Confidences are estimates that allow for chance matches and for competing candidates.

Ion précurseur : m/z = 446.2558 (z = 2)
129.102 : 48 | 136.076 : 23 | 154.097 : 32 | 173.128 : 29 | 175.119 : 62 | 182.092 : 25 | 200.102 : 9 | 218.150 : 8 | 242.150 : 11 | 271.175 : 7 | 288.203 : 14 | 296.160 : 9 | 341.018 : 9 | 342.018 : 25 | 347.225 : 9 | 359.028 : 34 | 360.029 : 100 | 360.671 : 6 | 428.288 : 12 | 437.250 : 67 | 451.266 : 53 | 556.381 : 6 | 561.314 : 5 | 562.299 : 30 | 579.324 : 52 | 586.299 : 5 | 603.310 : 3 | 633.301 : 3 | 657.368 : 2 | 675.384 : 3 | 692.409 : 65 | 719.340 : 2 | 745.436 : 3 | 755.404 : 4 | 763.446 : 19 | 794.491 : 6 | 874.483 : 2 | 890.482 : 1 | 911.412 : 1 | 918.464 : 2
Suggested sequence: QALQYLR
Est. probability: 0.99
Runners-up: none found
Modified residues: none
Molecular formula: C40H66N12O11
Calculated monoisotopic mass: 890.4974 Da
Cleavages seen: 6 of 6
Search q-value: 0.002
Protein match: TATA-binding protein-associated factor 172 (BTAF1, O14981)
Residues: 1570-1576
Taxon: Homo sapiens
Precursor neutral mass: 890.497 Da
Specificity: one end was not made by the enzyme
Annotated peaks: immonium Y = 136.08, y1 = 175.12, b2-H2O = 182.09, b2 = 200.10, internal LQ = 242.15, y2-NH3 = 271.18, y2 = 288.20, b3-NH3 = 296.16, parent-H2O^2 = 437.25, y3 = 451.27, y4-H2O = 561.31, y4-NH3 = 562.30, y4 = 579.32, b5-H2O = 586.30, y5-NH3 = 675.38, y5 = 692.41, y6 = 763.45

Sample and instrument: Species sampled: Homo sapiens. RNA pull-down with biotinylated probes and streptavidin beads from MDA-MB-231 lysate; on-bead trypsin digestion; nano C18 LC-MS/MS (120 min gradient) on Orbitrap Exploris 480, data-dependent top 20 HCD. Recorded for this sample: strain: MDA-MB-231; material: cell lysate; extract: RNA pull-down with biotinylated antisense probe, on-bead tryptic digest. Digestion protease: trypsin. Mass spectrometer: Orbitrap Exploris 480. Fragmentation method: HCD.